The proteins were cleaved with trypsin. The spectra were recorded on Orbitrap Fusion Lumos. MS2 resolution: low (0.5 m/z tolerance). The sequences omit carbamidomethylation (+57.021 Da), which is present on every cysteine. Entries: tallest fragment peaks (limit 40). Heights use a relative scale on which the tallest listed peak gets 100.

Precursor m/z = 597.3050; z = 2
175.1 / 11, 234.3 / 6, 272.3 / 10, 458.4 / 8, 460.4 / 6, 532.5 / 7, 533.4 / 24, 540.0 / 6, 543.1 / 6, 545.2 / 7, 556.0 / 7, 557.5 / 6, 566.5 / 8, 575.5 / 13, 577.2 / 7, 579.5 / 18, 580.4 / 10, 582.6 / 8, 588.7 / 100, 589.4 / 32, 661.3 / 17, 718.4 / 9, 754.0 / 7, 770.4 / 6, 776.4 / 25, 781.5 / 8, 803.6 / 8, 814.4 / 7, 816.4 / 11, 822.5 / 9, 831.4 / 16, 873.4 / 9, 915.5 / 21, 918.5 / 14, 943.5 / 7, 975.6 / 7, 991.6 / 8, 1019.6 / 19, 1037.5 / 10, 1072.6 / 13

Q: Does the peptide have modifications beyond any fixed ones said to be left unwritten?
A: No, there is none to report.

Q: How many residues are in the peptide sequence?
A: 10 residues.

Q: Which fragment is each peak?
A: y1 175.1 | a2 234.3 | b4 532.5 | y5 533.4 | precursor-H2O++ 588.7 | b5 661.3 | b6 718.4 | y7 776.4 | b7-NH3 814.4 | b7 831.4 | y8-NH3 915.5 | b8 918.5 | a9 991.6 | b9 1019.6

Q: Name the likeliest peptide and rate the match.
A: NFRNEGLSTR [0.99]